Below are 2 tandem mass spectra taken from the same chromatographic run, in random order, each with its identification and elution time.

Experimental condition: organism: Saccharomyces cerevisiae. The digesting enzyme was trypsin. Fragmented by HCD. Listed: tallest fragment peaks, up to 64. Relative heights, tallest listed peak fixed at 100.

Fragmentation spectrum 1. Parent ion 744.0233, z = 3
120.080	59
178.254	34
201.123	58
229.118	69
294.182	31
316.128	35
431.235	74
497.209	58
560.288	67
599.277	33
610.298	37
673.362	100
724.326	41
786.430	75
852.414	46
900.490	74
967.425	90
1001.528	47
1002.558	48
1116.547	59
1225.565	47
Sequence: SGNTHLGGQDFDTNLLEHFK - 99%
Marked peaks: 120.08 imm. F, 294.18 y2, 431.24 y3, 497.21 b5, 560.29 y4, 610.30 b6, 673.36 y5, 724.33 b8, 900.49 y7, 967.43 b10, 1001.53 y8, 1116.55 y9
Recorded at 88.4 min

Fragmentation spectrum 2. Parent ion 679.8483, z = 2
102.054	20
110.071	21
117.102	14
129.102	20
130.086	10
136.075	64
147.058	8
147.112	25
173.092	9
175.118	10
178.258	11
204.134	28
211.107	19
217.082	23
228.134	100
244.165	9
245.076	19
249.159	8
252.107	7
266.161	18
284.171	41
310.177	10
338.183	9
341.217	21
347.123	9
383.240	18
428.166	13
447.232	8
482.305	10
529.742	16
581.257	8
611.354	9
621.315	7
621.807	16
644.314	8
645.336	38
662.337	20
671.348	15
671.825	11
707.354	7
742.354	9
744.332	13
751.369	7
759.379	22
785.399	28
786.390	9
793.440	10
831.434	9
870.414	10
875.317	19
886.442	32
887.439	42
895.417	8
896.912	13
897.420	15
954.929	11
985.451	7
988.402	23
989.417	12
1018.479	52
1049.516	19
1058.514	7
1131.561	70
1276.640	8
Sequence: VQIMQNPTHYK - 99%
Marked peaks: 110.07 imm. H, 129.10 y1-H2O, 130.09 y1-NH3, 136.08 imm. Y, 147.11 y1, 211.11 b2-NH3, 228.13 b2, 310.18 y2, 341.22 b3, 447.23 y3, 621.32 y10-H2O^2, 621.81 y10-NH3^2, 645.34 y5, 742.35 y6-NH3, 759.38 y6, 870.41 y7-NH3, 887.44 y7, 1018.48 y8, 1049.52 b9, 1131.56 y9
Recorded at 68.7 min